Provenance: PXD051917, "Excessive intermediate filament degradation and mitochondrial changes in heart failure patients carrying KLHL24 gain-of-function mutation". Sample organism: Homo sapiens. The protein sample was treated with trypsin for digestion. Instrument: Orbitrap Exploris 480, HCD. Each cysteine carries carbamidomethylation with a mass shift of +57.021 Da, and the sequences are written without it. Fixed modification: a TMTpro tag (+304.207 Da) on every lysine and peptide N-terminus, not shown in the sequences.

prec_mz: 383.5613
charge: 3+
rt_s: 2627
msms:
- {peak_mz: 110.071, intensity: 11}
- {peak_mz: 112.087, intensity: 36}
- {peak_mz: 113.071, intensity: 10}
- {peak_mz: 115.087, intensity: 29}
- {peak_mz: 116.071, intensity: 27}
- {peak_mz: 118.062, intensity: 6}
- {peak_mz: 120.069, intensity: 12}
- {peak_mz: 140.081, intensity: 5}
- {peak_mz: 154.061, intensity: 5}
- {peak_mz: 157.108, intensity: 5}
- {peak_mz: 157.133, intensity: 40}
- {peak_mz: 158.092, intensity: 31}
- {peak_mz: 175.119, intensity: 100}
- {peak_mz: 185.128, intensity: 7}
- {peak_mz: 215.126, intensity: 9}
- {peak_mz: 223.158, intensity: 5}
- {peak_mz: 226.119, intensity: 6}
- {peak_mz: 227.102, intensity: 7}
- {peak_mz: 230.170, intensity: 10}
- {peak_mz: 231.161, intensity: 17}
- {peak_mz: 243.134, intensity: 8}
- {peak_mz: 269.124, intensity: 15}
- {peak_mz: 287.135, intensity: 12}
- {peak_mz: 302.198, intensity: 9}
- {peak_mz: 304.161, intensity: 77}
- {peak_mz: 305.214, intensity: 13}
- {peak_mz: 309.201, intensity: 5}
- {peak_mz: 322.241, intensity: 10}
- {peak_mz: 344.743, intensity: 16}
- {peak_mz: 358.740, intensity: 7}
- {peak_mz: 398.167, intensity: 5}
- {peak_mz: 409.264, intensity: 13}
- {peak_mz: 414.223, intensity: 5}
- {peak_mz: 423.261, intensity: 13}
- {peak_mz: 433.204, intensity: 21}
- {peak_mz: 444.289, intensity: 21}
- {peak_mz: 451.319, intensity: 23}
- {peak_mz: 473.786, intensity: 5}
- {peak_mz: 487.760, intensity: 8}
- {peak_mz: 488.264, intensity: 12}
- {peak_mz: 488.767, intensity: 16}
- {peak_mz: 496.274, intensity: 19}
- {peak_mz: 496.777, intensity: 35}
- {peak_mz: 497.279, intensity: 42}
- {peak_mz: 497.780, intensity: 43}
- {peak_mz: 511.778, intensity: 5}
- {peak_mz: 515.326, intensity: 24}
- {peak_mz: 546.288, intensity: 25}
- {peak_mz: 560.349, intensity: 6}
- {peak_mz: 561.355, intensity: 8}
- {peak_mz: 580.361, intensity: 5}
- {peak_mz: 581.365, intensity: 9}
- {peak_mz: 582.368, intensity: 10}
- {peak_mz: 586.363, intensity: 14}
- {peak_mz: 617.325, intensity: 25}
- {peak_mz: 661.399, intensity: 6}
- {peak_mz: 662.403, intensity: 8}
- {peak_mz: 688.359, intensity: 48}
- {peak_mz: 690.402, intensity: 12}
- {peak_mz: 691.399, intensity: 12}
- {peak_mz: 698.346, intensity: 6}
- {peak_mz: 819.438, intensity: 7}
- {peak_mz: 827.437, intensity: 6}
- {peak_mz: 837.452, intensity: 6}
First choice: RAALEER (confidence 0.65) or RAAIEER (confidence 0.35)
Peak annotations (first sequence): 175.119 is y1, 304.161 is y2, 433.204 is y3, 546.288 is y4, 617.325 is y5, 688.359 is y6, 231.161 is b1²⁺, 302.198 is b3²⁺, 358.740 is b4²⁺, 423.261 is b5²⁺, 157.108 is y1-H2O, 158.092 is y1-NH3, 287.135 is y2-NH3, 515.326 is b2-NH3, 586.363 is b3-NH3, 112.087 is Imm-R-NH3, 305.214 is whole tag